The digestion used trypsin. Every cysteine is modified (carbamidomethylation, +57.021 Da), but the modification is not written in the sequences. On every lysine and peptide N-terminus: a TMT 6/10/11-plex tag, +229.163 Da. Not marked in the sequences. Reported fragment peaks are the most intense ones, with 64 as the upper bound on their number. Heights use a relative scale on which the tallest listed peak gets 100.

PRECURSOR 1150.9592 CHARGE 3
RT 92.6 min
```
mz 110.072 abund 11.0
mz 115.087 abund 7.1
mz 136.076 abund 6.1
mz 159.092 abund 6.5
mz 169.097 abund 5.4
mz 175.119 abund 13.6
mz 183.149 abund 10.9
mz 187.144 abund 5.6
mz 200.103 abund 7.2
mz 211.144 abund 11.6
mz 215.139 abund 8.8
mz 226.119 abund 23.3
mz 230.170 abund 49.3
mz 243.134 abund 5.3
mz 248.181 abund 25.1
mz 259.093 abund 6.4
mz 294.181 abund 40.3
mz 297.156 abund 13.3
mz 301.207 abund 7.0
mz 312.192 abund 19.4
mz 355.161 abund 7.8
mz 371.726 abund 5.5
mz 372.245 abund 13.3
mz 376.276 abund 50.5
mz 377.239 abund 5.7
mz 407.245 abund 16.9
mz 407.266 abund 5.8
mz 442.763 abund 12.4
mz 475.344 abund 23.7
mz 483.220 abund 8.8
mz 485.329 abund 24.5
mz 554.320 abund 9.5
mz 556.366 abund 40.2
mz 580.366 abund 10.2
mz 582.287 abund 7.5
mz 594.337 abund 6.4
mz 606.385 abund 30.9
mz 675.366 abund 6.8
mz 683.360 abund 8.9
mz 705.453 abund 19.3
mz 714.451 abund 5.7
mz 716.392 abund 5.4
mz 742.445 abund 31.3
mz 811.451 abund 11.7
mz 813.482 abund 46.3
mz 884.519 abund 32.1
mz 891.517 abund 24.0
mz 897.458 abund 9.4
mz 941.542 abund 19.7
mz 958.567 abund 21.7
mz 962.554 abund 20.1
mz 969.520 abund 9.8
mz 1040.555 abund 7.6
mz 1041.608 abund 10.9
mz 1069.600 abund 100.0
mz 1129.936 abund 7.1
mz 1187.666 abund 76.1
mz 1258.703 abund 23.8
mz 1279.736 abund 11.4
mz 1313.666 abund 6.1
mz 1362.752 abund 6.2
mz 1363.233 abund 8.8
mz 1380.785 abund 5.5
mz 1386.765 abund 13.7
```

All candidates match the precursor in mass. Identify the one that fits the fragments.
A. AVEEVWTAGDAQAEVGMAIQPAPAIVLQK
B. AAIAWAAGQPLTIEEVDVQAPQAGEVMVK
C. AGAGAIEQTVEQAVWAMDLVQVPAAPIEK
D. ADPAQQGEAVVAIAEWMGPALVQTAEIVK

Best fit: B

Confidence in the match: confident, 99%
Interpreted peaks: 159.092 (W immonium), 169.097 (internal AP), 183.149 (internal PL-CO), 187.144 (internal LT-CO), 200.103 (internal QA), 211.144 (internal PL), 215.139 (internal LT), 226.119 (internal QP), 230.170 (whole tag), 243.134 (internal IE), 259.093 (internal EE), 294.181 (internal PLT-H2O), 297.156 (internal QAP), 301.207 (b1+), 312.192 (internal PLT), 372.245 (b2+), 376.276 (y1+), 475.344 (y2+), 483.220 (internal PQAGE), 485.329 (b3+), 554.320 (internal PLTIE), 556.366 (b4+), 582.287 (internal PQAGEV), 594.337 (y9++), 606.385 (y3+), 683.360 (internal PLTIEE), 705.453 (y4+), 714.451 (a5+), 742.445 (b5+), 813.482 (b6+), 884.519 (b7+), 891.517 (y6+), 941.542 (b8+), 962.554 (y7+), 1041.608 (a9+), 1069.600 (b9+), 1187.666 (y9+), 1258.703 (y10+), 1279.736 (b11+), 1380.785 (b12+), 1386.765 (y11+)